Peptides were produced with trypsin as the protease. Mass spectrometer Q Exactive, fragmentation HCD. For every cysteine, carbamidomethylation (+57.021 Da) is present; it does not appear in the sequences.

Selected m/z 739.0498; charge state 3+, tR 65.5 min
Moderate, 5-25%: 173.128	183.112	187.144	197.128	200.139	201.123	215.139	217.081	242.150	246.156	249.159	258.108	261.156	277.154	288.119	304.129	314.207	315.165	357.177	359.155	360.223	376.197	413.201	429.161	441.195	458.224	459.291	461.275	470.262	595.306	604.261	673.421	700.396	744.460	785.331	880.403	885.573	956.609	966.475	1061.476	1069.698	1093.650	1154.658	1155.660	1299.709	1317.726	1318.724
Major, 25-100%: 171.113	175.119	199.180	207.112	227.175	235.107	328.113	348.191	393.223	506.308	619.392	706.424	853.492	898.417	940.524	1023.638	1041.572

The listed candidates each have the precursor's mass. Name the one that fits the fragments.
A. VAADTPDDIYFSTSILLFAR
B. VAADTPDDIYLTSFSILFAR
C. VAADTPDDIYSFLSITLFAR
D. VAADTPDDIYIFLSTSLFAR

Answer: B (VAADTPDDIYLTSFSILFAR). The b and y ions that match come to 14 for A, 18 for B, 13 for C and 14 for D.

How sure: 99%
Labelled peaks:
| m/z | ion |
|---|---|
| 706.424 | y6 |
| 1041.572 | y9 |
| 940.524 | y8 |
| 853.492 | y7 |
| 328.113 | internal PDD |
| 506.308 | y4 |
| 393.223 | y3 |
| 199.180 | internal IL-CO |
| 171.113 | b2 |
| 175.119 | y1 |
| 207.112 | internal SF-CO |
| 235.107 | internal SF |
| 898.417 | b9 |
| 348.191 | internal FSI |
| 619.392 | y5 |
| 227.175 | internal IL |
| 1155.660 | y10 isotope |
| 785.331 | b8 |
| 1154.658 | y10 |
| 201.123 | internal SI |
| 215.139 | internal LT |
| 1061.476 | b10 |
| 458.224 | b5 |
| 441.195 | internal PDDI |
| 1318.724 | y11 isotope |
| 246.156 | y2 |
| 314.207 | internal SIL |
| 461.275 | internal FSIL |
| 249.159 | internal IY-CO |
| 217.081 | internal DT |
| 1317.726 | y11 |
| 880.403 | b9-H2O |
| 173.128 | internal SI-CO |
| 242.150 | b3 |
| 197.128 | internal LT-H2O |
| 1299.709 | y11-H2O |
| 183.112 | internal SI-H2O |
| 288.119 | internal ADT |
| 604.261 | internal PDDIY |
| 258.108 | internal AAD |
| 357.177 | b4 |
| 277.154 | internal IY |
| 359.155 | internal AADT |
| 429.161 | internal DTPD |
| 376.197 | y3-NH3 |
| 187.144 | internal LT-CO |